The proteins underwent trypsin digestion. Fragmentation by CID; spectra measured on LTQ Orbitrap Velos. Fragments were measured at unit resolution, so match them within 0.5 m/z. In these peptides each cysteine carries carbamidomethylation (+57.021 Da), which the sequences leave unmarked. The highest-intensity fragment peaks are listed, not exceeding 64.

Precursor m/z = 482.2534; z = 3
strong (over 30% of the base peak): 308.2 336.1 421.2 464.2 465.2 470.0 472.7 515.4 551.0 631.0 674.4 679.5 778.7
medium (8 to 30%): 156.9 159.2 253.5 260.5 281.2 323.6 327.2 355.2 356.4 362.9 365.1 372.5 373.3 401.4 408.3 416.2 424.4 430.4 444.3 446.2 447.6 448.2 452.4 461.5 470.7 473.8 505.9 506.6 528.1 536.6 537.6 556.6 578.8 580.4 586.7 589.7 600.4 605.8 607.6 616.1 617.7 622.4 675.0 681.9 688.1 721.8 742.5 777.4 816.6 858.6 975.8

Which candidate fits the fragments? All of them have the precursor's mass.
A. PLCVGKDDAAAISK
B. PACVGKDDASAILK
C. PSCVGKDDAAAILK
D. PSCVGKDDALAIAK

Option C, PSCVGKDDAAAILK. Matches among the b and y ions: 6 for A, 6 for B, 14 for C and 11 for D.

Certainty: secure
What each peak is: 674.4: y13++ | 631.0: y12++ | 472.7: y9++ | 551.0: y11++ | 421.2: y12+++ or b8-H2O++ | 515.4: y5+ | 816.6: y8+ | 444.3: b4+ | 373.3: y3+ | 430.4: b8++ | 327.2: b3-H2O+